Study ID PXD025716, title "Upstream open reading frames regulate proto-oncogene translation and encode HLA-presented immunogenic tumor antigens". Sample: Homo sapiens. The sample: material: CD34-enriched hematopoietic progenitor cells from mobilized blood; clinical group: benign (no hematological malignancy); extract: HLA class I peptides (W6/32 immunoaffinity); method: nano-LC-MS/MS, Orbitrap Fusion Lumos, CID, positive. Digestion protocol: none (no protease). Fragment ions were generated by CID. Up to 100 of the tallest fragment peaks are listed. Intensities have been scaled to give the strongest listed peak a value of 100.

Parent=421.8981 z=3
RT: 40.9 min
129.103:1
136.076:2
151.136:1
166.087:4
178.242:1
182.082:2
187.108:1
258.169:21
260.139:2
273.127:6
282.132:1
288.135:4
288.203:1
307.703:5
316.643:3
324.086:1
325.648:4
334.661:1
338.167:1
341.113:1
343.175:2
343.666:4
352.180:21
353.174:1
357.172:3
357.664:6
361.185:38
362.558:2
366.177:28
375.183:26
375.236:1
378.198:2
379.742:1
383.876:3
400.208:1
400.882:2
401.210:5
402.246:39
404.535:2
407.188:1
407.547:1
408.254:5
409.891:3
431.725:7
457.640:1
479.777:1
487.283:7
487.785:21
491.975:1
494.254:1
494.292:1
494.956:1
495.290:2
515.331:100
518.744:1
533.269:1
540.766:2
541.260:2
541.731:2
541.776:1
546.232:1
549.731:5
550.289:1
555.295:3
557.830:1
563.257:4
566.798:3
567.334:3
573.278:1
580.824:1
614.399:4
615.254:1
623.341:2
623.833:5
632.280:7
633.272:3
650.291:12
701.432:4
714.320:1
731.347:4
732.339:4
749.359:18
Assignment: QRYDSVINRL (prob. 99%)
Modifications: none | Error: -0.5 ppm | Intensity explained: 61% | Backbone bonds with an ion: 6 of 9 | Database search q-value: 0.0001 | Protein match: Pre-mRNA cleavage complex 2 protein Pcf11 (PCF11, O94913) | Taxon: Homo sapiens
Fragment ions: y(2) (288.203), y(3) (402.246), y(4) (515.331), y(4)^2 (258.169), y(5) (614.399), y(5)^2 (307.703), y(6) (701.432), b(4) (563.257), b(4)^2 (282.132), b(5) (650.291), b(5)^2 (325.648), b(6) (749.359), b(6)^2 (375.183), b(7)^2 (431.725), b(9)^2 (566.798), b(4)-17 (546.232), b(4)-18^2 (273.127), b(5)-18 (632.280), b(5)-18^2 (316.643), b(6)-18 (731.347), b(6)-17 (732.339), b(6)-18^2 (366.177), int. SV (187.108), imm. Y (136.076)